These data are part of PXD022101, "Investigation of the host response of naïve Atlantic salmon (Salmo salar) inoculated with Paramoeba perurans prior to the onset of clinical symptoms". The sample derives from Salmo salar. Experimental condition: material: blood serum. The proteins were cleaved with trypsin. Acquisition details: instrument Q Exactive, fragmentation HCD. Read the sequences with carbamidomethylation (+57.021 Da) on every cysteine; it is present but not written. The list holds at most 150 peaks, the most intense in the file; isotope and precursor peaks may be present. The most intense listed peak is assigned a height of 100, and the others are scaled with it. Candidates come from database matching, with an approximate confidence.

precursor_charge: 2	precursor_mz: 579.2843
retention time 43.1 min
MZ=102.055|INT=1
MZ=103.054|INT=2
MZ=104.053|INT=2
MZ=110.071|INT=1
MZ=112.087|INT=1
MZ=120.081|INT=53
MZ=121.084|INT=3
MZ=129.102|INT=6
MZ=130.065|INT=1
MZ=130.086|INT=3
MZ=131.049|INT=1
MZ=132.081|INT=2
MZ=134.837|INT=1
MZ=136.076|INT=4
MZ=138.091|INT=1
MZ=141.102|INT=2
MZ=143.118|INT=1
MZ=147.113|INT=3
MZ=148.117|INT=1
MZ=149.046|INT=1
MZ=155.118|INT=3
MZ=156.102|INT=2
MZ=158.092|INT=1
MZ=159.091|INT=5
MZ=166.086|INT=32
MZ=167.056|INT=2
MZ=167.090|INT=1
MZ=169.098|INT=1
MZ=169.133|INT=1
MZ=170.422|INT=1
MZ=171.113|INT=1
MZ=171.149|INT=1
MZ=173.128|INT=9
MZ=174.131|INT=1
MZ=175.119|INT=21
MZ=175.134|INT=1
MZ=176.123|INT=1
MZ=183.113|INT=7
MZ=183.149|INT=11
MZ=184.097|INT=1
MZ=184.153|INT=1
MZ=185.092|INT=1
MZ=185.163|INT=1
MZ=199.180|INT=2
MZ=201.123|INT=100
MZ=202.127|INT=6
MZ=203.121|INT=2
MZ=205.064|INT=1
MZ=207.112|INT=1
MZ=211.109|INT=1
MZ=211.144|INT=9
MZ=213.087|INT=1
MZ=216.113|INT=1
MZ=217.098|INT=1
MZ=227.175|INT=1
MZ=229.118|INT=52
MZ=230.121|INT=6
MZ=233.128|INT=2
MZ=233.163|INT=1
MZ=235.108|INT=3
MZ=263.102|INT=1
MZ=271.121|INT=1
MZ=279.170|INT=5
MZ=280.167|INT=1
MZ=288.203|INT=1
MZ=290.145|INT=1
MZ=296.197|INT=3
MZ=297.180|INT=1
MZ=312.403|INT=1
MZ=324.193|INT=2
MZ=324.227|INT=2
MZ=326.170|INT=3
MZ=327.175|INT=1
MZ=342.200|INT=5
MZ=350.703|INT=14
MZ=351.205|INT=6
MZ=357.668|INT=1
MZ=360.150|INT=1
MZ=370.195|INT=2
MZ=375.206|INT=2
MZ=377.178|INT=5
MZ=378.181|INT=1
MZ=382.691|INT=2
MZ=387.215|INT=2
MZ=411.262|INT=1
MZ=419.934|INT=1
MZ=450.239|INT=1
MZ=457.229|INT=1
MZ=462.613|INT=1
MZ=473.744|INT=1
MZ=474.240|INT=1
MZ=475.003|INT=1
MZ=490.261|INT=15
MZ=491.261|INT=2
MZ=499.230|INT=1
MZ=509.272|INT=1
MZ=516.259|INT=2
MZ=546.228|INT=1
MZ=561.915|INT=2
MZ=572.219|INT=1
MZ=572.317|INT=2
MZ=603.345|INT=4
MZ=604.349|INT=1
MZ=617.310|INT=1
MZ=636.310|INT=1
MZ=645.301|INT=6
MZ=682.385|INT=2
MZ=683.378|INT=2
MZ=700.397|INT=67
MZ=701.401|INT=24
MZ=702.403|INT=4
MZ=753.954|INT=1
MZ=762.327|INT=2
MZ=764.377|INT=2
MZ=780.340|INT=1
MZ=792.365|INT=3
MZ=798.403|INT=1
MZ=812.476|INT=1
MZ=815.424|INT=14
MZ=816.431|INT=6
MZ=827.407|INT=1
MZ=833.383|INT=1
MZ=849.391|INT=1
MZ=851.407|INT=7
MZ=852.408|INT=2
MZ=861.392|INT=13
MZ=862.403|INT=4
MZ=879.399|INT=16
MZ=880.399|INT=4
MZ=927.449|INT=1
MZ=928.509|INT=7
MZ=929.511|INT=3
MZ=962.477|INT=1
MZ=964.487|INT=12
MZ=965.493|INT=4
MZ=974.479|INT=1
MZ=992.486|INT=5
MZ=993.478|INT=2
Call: VMREEFSLF 0.99
Mods: none; Molecular formula: C53H80N12O15S; Theoretical neutral mass: 1156.5587 Da; Matched intensity: 26%; Backbone bonds with an ion: 7 of 8; Neutral mass: 1156.554 Da; Specificity: one end was not made by the enzyme
Ion assignments: Imm-E at 102.055 | Imm-M at 104.053 | Imm-R-NH3 at 112.087 | Imm-F at 120.081 | Imm-F isotope at 121.084 | y1+ at 166.086 | y1+ isotope at 167.090 | a2+ at 203.121 | y2+ at 279.170 | b3+ at 387.215 | b4-NH3+ at 499.230 | b4+ at 516.259 | a5+ at 617.310 | b5+ at 645.301 | a6+ at 764.377 | b6+ at 792.365 | a7+ at 851.407 | a7+ isotope at 852.408 | b7-H2O+ at 861.392 | b7-H2O+ isotope at 862.403 | b7+ at 879.399 | b7+ isotope at 880.399 | y7+ at 927.449 | a8+ at 964.487 | a8+ isotope at 965.493 | b8-H2O+ at 974.479 | b8+ at 992.486